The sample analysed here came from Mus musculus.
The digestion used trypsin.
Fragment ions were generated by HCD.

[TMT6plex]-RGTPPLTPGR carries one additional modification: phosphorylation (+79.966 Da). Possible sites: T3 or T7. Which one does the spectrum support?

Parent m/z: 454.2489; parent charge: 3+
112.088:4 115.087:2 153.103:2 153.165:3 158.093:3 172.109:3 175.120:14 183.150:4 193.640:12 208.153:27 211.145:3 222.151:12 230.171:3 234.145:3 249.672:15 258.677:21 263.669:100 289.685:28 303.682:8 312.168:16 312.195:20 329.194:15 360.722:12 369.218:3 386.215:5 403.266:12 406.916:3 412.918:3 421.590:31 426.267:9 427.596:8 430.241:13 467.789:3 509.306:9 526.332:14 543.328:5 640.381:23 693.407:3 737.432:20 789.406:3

Localized to T3: [TMT6plex]-RGT[Phospho]PPLTPGR. The site that agrees with y4 at 430.241, y6 at 640.381 and y7 at 737.432 is T3 and not T7.

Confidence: secure, 99%
Interpreted peaks: b3-H3PO4++ at 263.67 | p-H3PO4+++ at 421.59 | y6 at 640.38 | y7 at 737.43 | b4-H3PO4++ at 312.20 | y3-NH3 at 312.17 | y3 at 329.19 | b3-H3PO4 at 526.33 | y1 at 175.12 | y4 at 430.24 | b5-H3PO4++ at 360.72 | b2++ at 222.15 | b1++ at 193.64 | b2-NH3 at 426.27 | y5 at 543.33 | internal PL-CO at 183.15 | Imm-R-NH3 at 112.09 | internal PL at 211.15 | y7++ at 369.22 | b7-H3PO4++ at 467.79 | cleaved tag at 230.17 | y1-NH3 at 158.09